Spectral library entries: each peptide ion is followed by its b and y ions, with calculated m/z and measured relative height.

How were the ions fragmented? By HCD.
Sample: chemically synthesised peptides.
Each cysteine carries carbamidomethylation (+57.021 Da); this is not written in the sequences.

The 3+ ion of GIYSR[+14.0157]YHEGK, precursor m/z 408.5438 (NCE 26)
    147.11   0.01 "y1"
    171.11   0.04 "b2"
    204.13   0.07 "y2"
    333.18   0.02 "y3"
    445.73   0.13 "y7++"
    446.23   0.03 "b7++"
    527.26   1.00 "y8++"

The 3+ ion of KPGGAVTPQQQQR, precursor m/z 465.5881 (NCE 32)
    175.12   0.17 "y1"
    226.15   0.04 "b2"
    283.18   0.03 "b3"
    303.18   0.15 "y2"
    306.18   0.06 "b7++"
    340.20   0.02 "b4"
    344.18   0.02 "y5++"
    354.71   0.02 "b8++"
    392.71   0.64 "y6++"
    411.24   0.24 "b5"
    418.73   0.02 "b9++"
    431.24   0.36 "y3"
    443.23   0.02 "y7++"
    510.30   0.72 "b6"
    559.29   1.00 "y4"
    611.35   0.92 "b7"
    687.35   0.34 "y5"
    708.40   0.01 "b8"
    784.41   0.59 "y6"
    836.46   0.09 "b9"
    885.45   0.01 "y7"

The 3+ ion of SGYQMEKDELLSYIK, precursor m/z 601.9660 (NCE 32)
    145.06   0.30 "b2"
    147.11   0.67 "y1"
    260.20   0.45 "y2"
    308.12   0.30 "b3"
    312.19   0.06 "y5++"
    423.26   0.25 "y3"
    436.18   0.16 "b4"
    470.20   0.04 "b8++"
    510.29   1.00 "y4"
    534.72   0.04 "b9++"
    554.82   0.40 "y9++"
    567.22   0.04 "b5"
    619.34   0.18 "y10++"
    623.38   0.86 "y5"
    684.86   0.70 "y11++"
    696.27   0.07 "b6"
    736.46   0.35 "y6"
    748.89   0.39 "y12++"
    830.42   0.27 "y13++"
    858.93   0.42 "y14++"
    865.50   0.18 "y7"
    939.39   0.16 "b8"
    980.53   0.37 "y8"
    1068.43   0.39 "b9"
    1108.62   0.17 "y9"
    1181.51   0.10 "b10"
    1237.67   0.17 "y10"
    1368.71   0.06 "y11"

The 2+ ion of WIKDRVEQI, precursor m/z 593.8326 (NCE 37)
    132.10   0.06 "y1"
    260.16   0.04 "y2"
    644.37   0.13 "y5"
    699.39   0.03 "b5"
    759.40   0.28 "y6"
    887.49   1.00 "y7"
    927.50   0.05 "b7"
    1000.58   0.35 "y8"
    1055.56   0.05 "b8"

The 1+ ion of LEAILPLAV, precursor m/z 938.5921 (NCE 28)
    189.12   0.02 "y2"
    243.13   0.04 "b2"
    302.21   0.02 "y3"
    314.17   0.28 "b3"
    399.26   1.00 "y4"
    427.26   0.51 "b4"
    512.34   0.28 "y5"
    540.34   0.12 "b5"
    637.39   0.08 "b6"
    750.48   0.03 "b7"
    821.51   0.05 "b8"

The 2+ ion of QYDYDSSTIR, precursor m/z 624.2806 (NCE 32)
    175.12   0.22 "y1"
    288.20   0.06 "y2"
    292.13   0.08 "b2"
    389.25   0.12 "y3"
    407.16   0.04 "b3"
    421.21   0.01 "y7++"
    476.28   0.21 "y4"
    563.31   0.90 "y5"
    678.34   1.00 "y6"
    841.41   0.54 "y7"
    956.43   0.99 "y8"
    1119.50   0.15 "y9"

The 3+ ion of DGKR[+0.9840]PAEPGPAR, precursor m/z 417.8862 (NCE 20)
    172.11   0.01 "y3++"
    200.62   0.01 "y4++"
    249.15   0.78 "y5++"
    278.15   0.03 "b5++"
    301.15   0.01 "b3"
    313.67   0.14 "y6++"
    343.21   0.07 "y3"
    378.19   0.25 "b7++"
    397.71   0.02 "y8++"
    400.23   0.11 "y4"
    455.22   0.01 "b9++"
    458.24   0.04 "b4"
    497.28   1.00 "y5"
    540.30   0.01 "y10++"
    626.33   0.13 "y6"
    755.37   0.08 "b7"

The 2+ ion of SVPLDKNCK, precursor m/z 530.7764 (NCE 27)
    147.11   0.02 "y1"
    187.11   0.06 "b2"
    437.73   1.00 "y7++"
    549.28   0.01 "y4"
    664.31   0.04 "y5"
    777.39   0.02 "y6"
    874.45   0.20 "y7"

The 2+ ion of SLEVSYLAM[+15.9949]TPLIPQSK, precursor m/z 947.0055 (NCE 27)
    201.12   0.04 "b2"
    234.14   0.03 "y2"
    330.17   0.09 "b3"
    429.23   0.05 "b4"
    459.26   1.00 "y4"
    516.27   0.03 "b5"
    572.34   0.03 "y5"
    679.33   0.02 "b6"
    782.48   0.11 "y7"
    792.41   0.04 "b7"
    863.45   0.03 "b8"
    883.52   0.08 "y8"
    1010.49   0.03 "b9"
    1030.56   0.08 "y9"
    1101.60   0.16 "y10"
    1111.53   0.07 "b10"
    1214.68   0.09 "y11"
    1321.67   0.03 "b12"
    1377.74   0.03 "y12"
    1434.75   0.07 "b13"
    1464.78   0.04 "y13"